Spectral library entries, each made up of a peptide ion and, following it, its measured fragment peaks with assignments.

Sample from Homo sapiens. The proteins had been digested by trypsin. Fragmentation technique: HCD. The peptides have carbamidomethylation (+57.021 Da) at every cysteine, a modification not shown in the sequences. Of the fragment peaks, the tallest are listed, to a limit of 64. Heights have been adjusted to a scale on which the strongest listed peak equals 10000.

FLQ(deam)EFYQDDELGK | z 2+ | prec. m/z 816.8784
233.166 10000 (a2), 967.440 6982 (y8), 120.081 5938 (F immonium), 261.161 5464 (b2), 1114.510 5166 (y9),
1372.595 4727 (y11), 1243.553 3862 (y10), 804.376 3281 (y7), 676.318 2815 (y6), 204.135 2238 (y2),
390.203 1848 (b3), 259.093 1725 (int. Q(deam)E), 561.290 1519 (y5), 787.354 1504 (y7-NH3), 317.219 1458 (y3),
519.247 1361 (b4), 136.076 1348 (Y immonium), 406.162 1066 (int. Q(deam)EF), 446.262 975 (y4), 1355.585 966,
372.177 938 (int. LQ(deam)E), 1354.599 938, 243.135 861 (int. LQ(deam)), 388.151 843 (int. Q(deam)EF-H2O), 241.083 770 (int. Q(deam)E-H2O),
786.368 657 (y7-H2O), 1225.543 620 (y10-H2O), 638.319 536 (a5), 129.103 517 (y1-H2O), 277.119 458 (int. EF),
147.113 432 (y1), 666.314 430 (b5), 231.098 428 (int. Q(deam)E-CO), 292.130 400 (int. YQ), 428.250 380 (y4-H2O),
488.164 377 (int. QDDE), 491.251 368 (a4), 932.405 354, 678.312 343, 360.105 342 (int. DDE),
551.215 339, 283.145 337 (int. FY-CO), 677.799 337 (y11-H2O++), 621.293 330, 927.343 294,
1485.675 293 (y12), 651.233 270, 522.188 266 (int. YQDD), 360.158 265, 471.139 253,
798.296 252, 258.110 248, 363.207 244, 501.236 243 (b4-H2O), 569.227 240 (int. Q(deam)EFY),
682.319 237, 186.125 237 (y2-H2O), 422.170 233, 215.140 230 (int. LQ(deam)-CO), 1336.571 230,
311.139 212 (int. FY), 764.307 210, 130.087 143 (y1-NH3), 359.120 134 (int. QDD)
Probability: 99%

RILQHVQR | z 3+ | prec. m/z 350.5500
110.072 10000 (H immonium), 402.246 7358 (y3), 511.336 5645 (b4), 303.178 5273 (y2), 279.053 4478,
175.119 3367 (y1), 539.306 3174 (y4), 383.277 3127 (b3), 207.032 2216, 270.192 2051 (b2),
400.303 1871, 483.341 1638 (a4), 470.281 1387, 355.281 1197 (a3), 648.394 1184 (b5),
473.322 1146, 469.276 1134, 588.351 1042, 286.152 994 (y2-NH3), 242.198 939 (a2),
284.010 934, 249.098 842, 157.134 807, 157.109 756 (y1-H2O), 136.076 740,
516.261 707, 225.171 677, 112.088 671 (R-NH3 immonium), 129.103 646, 221.104 621,
228.134 621 (int. VQ), 120.081 610, 251.150 585, 183.149 581, 268.140 542,
237.135 536 (int. HV), 503.294 522, 372.224 506, 494.310 505 (b4-NH3), 173.129 491,
138.103 312, 130.087 307, 143.118 300, 650.335 293 (y5-NH3), 452.263 289,
171.150 284, 239.149 284, 147.113 281, 201.124 280, 226.119 275,
631.371 267 (b5-NH3), 116.071 265, 308.989 260, 131.071 247, 667.364 246 (y5),
385.219 241 (y3-NH3), 620.400 240 (a5), 266.124 239 (int. QH), 441.221 237, 471.279 237,
209.140 232 (int. HV-CO), 285.167 228 (y2-H2O), 211.144 227, 269.209 222
Probability: 99%